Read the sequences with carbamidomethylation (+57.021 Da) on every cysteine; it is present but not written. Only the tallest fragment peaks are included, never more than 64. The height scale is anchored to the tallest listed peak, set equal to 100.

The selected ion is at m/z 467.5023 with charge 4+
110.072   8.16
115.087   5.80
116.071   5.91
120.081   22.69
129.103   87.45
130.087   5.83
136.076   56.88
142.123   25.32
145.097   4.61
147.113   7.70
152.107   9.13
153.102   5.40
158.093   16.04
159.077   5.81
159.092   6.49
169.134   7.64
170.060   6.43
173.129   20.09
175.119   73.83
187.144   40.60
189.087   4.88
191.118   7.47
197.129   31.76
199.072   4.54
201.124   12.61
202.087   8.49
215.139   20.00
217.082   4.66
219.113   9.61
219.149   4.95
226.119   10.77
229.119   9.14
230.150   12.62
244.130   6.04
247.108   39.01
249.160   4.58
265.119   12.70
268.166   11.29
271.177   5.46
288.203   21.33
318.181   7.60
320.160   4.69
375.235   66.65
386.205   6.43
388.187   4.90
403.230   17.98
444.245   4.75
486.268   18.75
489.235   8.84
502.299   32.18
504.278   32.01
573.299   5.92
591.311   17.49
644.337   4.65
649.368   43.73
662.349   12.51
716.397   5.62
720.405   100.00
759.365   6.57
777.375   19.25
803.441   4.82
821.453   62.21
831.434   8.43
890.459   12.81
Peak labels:
175.119,y1
288.203,y2
375.235,y3
504.278,y4
591.311,y5
662.349,y6
777.375,y7
890.459,y8
158.093,y1-NH3
271.177,y2-NH3
486.268,y4-H2O
244.130,y4-NH3²⁺
573.299,y5-H2O
644.337,y6-H2O
759.365,y7-H2O
388.187,b3-H2O
489.235,b4-H2O
716.397,b6-H2O
831.434,b7-H2O
265.119,a2
444.245,int(TKVD)
136.076,immonium Y
Assignment: EYLTKVDKLDASESLR [very strong]
Formula: C81H135N21O29
Precursor mass error: +3.5 ppm
Cleavages seen: 8 of 15
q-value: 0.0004
Neutral mass: 1865.980 Da
Order taken from the database: E1-K8
Likely also present: ITAFVVER [z=2] - b2 215.139, y3 403.230, y4 502.299, y5 649.368, y6 720.405, y7 821.453

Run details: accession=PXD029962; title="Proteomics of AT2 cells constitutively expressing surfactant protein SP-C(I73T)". This one is from Mus musculus. The peptides come from proteins digested with trypsin. For these measurements the instrument was Q Exactive HF and fragmentation was done by HCD.